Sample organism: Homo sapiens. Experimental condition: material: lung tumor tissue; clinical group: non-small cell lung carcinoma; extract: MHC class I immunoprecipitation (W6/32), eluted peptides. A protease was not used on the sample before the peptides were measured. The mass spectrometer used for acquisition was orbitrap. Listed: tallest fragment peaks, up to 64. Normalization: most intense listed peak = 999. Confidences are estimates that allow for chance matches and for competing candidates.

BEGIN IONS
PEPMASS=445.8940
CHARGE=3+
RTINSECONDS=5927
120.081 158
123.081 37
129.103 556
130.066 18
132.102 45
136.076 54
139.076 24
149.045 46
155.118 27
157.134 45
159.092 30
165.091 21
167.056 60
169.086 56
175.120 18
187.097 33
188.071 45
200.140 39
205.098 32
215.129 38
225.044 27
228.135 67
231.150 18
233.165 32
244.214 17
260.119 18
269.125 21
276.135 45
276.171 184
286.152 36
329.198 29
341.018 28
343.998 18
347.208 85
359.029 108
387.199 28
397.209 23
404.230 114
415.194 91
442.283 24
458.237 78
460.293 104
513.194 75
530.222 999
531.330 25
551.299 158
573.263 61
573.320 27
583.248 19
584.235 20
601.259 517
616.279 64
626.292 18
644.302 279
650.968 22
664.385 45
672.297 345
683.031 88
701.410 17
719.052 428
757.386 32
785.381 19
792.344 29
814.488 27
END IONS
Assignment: REEDAALFKAW
Conf.: confident, 99%
PTMs: none | Calculated monoisotopic mass: 1334.6619 Da | Matched intensity: 60% | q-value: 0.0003 | Species: Homo sapiens | Order not fixed by the main ion series: R1-E2
Annotated peaks: 530.22 b4+ | 601.26 b5+ | 672.30 b6+ | 644.30 a6+ | 276.17 int FK | 120.08 imm(F) | 551.30 y4+ | 404.23 y3+ | 460.29 int ALFK | 415.19 b3+ | 347.21 int FKA | 513.19 b4-NH3+ | 573.26 a5+ | 276.14 y2+ | 664.39 y5+ | 200.14 int KA | 286.15 b2+ | 205.10 y1+ | 757.39 a7+ | 159.09 imm(W) | 387.20 a3+ | 269.13 b2-NH3+ | 584.24 b5-NH3+ | 583.25 b5-H2O+ | 785.38 b7+